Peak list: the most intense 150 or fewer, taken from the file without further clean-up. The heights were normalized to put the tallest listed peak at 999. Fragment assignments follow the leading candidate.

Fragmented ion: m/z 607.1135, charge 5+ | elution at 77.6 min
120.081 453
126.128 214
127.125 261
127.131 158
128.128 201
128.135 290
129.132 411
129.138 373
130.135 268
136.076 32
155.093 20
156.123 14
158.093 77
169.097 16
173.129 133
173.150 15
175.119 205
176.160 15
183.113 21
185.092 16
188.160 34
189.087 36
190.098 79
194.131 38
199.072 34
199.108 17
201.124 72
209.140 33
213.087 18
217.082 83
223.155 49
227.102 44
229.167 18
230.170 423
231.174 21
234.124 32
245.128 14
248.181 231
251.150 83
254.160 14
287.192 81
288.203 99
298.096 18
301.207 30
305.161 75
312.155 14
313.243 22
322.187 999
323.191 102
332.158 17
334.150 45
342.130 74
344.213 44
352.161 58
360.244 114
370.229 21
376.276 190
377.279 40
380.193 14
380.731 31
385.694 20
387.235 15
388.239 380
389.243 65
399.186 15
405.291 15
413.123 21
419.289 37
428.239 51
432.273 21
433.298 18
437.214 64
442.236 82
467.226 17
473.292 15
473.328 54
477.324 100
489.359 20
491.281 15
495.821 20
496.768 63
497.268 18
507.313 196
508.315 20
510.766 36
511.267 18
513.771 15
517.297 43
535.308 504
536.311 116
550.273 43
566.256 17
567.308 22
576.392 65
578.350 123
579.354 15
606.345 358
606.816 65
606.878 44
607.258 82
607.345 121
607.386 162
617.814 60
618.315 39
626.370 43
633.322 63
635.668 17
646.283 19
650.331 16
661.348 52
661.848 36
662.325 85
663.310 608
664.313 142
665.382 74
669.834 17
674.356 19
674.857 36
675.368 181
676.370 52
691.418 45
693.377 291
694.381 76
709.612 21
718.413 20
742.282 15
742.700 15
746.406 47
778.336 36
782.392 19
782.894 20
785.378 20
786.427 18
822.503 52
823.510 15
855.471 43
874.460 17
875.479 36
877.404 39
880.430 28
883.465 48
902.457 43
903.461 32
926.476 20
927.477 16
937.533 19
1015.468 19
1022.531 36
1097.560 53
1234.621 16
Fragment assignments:
| m/z | ion |
|---|---|
| 175.119 | y1 |
| 322.187 | y2 |
| 437.214 | y3 |
| 566.256 | y4 |
| 663.310 | y5 |
| 332.158 | y5++ |
| 778.336 | y6 |
| 877.404 | y7 |
| 880.430 | y12++ |
| 742.700 | y16+++ |
| 287.192 | b1 |
| 388.239 | b2 |
| 535.308 | b3 |
| 693.377 | b5 |
| 1022.531 | b8 |
| 635.668 | b13+++ |
| 158.093 | y1-NH3 |
| 305.161 | y2-NH3 |
| 646.283 | y5-NH3 |
| 370.229 | b2-H2O |
| 517.297 | b3-H2O |
| 675.368 | b5-H2O |
| 875.479 | b7-H2O |
| 360.244 | a2 |
| 507.313 | a3 |
| 665.382 | a5 |
| 173.129 | int(SL-CO) |
| 183.113 | int(SL-H2O) |
| 185.092 | int(DP-CO) |
| 189.087 | int(SE-CO) |
| 199.072 | int(SE-H2O) |
| 199.108 | int(PE-CO) |
| 201.124 | int(SL) |
| 213.087 | int(DP) |
| 217.082 | int(SE) |
| 223.155 | int(LH-CO) |
| 227.102 | int(PE) |
| 251.150 | int(LH) |
| 298.096 | int(HC[+57.0215]) |
| 312.155 | int(VDP) |
| 342.130 | int(DPE) |
| 352.161 | int(HVD) |
| 380.193 | int(ELH) |
| 413.123 | int(HC[+57.0215]D) |
| 467.226 | int(SELH) |
| 473.292 | int(DK[+229.1629]) |
| 633.322 | int(C[+57.0215]DK[+229.1629]) |
| 746.406 | int(C[+57.0215]DK[+229.1629]L) |
| 120.081 | imm. F |
| 230.170 | intact tag |
| 126.128 | reporter |
| 127.125 | reporter |
| 127.131 | reporter |
| 128.128 | reporter |
| 128.135 | reporter |
| 129.132 | reporter |
| 129.138 | reporter |
| 130.135 | reporter |
| 231.174 | intact tag 13C |
| 323.191 | y2 13C |
| 389.243 | b2 13C |
| 508.315 | a3 13C |
| 536.311 | b3 13C |
| 664.313 | y5 13C |
| 676.370 | b5-H2O 13C |
| 694.381 | b5 13C |
Leading candidate: [+229.1629]-GTFASLSELHC[+57.0215]DK[+229.1629]LHVDPEN[+0.9840]FR
Assignment confidence: firm
Modified residues: a TMT 6/10/11-plex tag on the N-terminus, carbamidomethylation on C11, a TMT 6/10/11-plex tag on K13 and deamidation on N20 | Formula: C128[13C]8H209N33[15N]2O41S | Calculated mass: 3030.5275 Da | Precursor error: +1.2 ppm | Explained intensity: 70% | Cleavages seen: 15 of 21 | Neutral mass: 3030.531 Da

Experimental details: The sample derives from Mus musculus. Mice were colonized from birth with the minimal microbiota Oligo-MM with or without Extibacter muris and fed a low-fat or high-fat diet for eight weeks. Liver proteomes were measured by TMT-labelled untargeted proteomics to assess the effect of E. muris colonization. Sample details: material: liver. The proteins underwent trypsin digestion. What were the spectra measured on? Q Exactive HF.